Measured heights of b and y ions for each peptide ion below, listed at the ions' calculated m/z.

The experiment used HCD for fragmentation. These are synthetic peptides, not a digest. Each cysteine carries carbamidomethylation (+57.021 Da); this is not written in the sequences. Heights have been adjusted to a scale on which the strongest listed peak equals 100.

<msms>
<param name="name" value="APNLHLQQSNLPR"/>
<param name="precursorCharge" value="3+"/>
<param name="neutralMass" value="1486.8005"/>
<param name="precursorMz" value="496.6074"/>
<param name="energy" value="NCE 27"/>
<masses>660.363 708.889 586.331 714.389 499.299 272.172 546.799 603.341 955.532 842.448 169.097 385.256 396.224 533.283 774.426 175.119 451.746 387.716 646.367 608.825</masses>
<heights>100.00 85.77 68.60 49.58 38.48 36.46 35.19 27.09 24.20 19.85 18.05 15.78 14.78 11.75 11.31 8.76 7.41 7.34 6.04 6.03</heights>
<ann>"y11^2" "y12^2" "y5" "y6" "y4" "y2" "y9^2" "y10^2" "y8" "y7" "b2" "y3" "b4" "b5" "b7" "y1" "b8^2" "b7^2" "b6" "b11^2"</ann>
</msms>

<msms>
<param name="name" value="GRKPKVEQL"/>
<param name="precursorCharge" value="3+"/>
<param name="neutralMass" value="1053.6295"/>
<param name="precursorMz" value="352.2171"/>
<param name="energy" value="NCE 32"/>
<masses>398.245 132.102 333.724 284.190 342.225 567.373 214.130 439.278 462.275 666.441 260.160 220.142 795.484 171.616</masses>
<heights>100.00 92.33 83.74 81.79 75.73 68.70 55.62 25.68 20.00 13.22 12.35 4.32 3.99 3.77</heights>
<ann>"b7^2" "y1" "b6^2" "b5^2" "b3" "b5" "b2" "b4" "b8^2" "b6" "y2" "b4^2" "b7" "b3^2"</ann>
</msms>

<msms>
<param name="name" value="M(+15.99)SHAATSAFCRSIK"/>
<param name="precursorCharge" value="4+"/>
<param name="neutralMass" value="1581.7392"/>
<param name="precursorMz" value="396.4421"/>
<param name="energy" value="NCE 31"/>
<masses>405.718 484.753 147.113 441.237 535.277 810.429 663.361 308.131 606.314 332.184 479.242 570.795 881.466 503.330 372.134 443.171 514.208 968.498 260.197 347.229</masses>
<heights>100.00 95.56 90.92 81.69 53.81 52.73 50.10 20.92 19.73 18.88 17.90 15.91 15.27 14.43 12.56 6.34 6.09 5.71 4.84 4.57</heights>
<ann>"y6^2" "y8^2" "y1" "y7^2" "y9^2" "y6" "y5" "b6^2" "y11^2" "y5^2" "y13^3" "y10^2" "y7" "y4" "b3" "b4" "b5" "y8" "y2" "y3"</ann>
</msms>

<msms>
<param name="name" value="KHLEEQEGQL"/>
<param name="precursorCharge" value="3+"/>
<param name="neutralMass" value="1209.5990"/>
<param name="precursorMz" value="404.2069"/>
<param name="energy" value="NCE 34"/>
<masses>132.102 383.198 379.245 266.161 765.389 476.230 447.719 637.330 508.288 951.453 319.169 894.432 254.648</masses>
<heights>100.00 57.57 46.63 33.94 32.76 30.74 28.71 27.29 21.88 16.27 9.70 9.30 2.37</heights>
<ann>"y1" "b6^2" "b3" "b2" "b6" "b8^2" "b7^2" "b5" "b4" "b8" "b5^2" "b7" "b4^2"</ann>
</msms>